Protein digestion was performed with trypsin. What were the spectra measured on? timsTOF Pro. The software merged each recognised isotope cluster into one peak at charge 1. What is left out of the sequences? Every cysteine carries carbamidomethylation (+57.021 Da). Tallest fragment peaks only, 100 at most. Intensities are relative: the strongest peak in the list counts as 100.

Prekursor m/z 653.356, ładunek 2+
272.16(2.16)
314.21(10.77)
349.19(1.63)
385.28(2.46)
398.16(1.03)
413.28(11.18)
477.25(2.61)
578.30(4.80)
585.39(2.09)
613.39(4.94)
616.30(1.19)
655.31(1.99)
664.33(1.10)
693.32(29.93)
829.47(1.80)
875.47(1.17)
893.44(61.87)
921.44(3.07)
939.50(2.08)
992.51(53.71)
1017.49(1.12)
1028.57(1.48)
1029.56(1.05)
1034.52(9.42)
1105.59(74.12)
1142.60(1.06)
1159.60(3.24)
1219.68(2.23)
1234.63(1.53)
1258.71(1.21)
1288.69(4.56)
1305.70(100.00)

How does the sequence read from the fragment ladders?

A neutral mass of 1304.697 Da follows from the precursor at m/z 653.356 with charge 2+.

Starting from water plus a proton (19.018), the y series reads from the C-terminus:
y 349.19: +330.17 = a gap (residues unknown)
y 477.25: +128.06 = Q
y 578.30: +101.05 = T
y 693.32: +115.02 = D
y 893.44: +200.12 = possibly L/I + S, or T + V
y 992.51: +99.07 = V
y 1105.59: +113.08 = L/I
The whole peptide (MH+) lies 200.11 above the last y ion, matching possibly L/I + S, or T + V

b series, N-terminal end first, starting from the mass of a proton (1.007):
b 314.21: +313.20 = a gap (residues unknown)
b 413.28: +99.07 = V
b 613.39: +200.11 = possibly L/I + S, or T + V
b 829.47: +216.08 = possibly D + T, or E + S
b 1028.57: +199.10 = possibly A + Q
b 1159.60: +131.03 = M
From the last b ion up to MH+ less water: 128.09 = K

b 1028.57 plus y 349.19 differs from the neutral mass plus two protons by 71.05 = A

Reading, N- to C-terminus: <200.11>LV<200.11>DTQAMK (unresolved stretches are given as masses). Mass does not tell L from I, so L stands for either.

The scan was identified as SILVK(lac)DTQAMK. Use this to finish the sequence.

200.11 Da is SI, whose residues add up to 200.116.
200.11 Da is K(lac), whose residues add up to 200.116.
Whole peptide: calculated 1304.701 Da, measured 1304.697.

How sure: good
Assignments:
314.21,b3
349.19,y3
385.28,a4
413.28,b4
477.25,y4
578.30,y5
585.39,a5
613.39,b5
693.32,y6
829.47,b7
893.44,y7
939.50,b8-H2O
992.51,y8
1028.57,b9
1105.59,y9
1159.60,b10
1305.70,precursor